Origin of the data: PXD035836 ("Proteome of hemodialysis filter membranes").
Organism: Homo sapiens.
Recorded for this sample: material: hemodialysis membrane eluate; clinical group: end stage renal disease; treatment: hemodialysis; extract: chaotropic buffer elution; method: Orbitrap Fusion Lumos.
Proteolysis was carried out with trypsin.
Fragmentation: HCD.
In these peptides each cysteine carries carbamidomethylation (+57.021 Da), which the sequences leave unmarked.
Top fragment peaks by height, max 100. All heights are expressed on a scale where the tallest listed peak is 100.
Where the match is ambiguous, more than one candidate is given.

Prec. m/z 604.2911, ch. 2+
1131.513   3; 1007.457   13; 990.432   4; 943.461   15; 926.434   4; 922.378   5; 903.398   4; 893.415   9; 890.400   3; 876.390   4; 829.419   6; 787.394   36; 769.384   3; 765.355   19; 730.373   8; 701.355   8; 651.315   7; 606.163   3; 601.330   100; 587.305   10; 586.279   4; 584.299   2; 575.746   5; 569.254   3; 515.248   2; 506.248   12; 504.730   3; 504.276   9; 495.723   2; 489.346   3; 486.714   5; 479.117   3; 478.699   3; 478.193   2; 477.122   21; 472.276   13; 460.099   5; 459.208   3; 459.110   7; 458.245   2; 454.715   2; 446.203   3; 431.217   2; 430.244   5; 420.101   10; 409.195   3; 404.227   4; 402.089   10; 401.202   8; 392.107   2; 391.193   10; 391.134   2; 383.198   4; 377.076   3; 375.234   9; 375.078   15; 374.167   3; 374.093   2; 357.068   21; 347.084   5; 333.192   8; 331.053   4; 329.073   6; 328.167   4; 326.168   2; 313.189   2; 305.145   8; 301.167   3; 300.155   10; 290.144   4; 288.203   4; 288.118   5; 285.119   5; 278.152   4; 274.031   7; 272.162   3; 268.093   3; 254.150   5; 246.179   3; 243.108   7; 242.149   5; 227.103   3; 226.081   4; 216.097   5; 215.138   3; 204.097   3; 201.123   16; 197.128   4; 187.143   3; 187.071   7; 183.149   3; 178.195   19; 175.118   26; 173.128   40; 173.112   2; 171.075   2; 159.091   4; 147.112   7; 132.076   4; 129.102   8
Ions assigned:
- 173.128: a2
- 175.118: y1
- 765.355: y6
- 201.123: b2
- 943.461: y8-CH4SO
- 1007.457: y8
- 893.415: y7
- 375.234: y3
- 504.276: y4
- 701.355: y6-CH4SO
- 651.315: y5
- 829.419: y7-CH4SO
- 288.203: y2
- 876.390: y7-NH3
- 990.432: y8-NH3
- 495.723: y8-NH3^2+
Sequence: SLNQNM(ox)ESLR, almost certain
Modified residues: oxidation on M6
Calculated mass: 1206.5663 Da
Explained intensity: 25%
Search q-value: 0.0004
Source protein: Spectrin alpha chain, erythrocytic 1 (SPTA1, P02549)
Position in protein: 876-885
Organism: Homo sapiens
Residues whose order the peaks leave open: S1-L2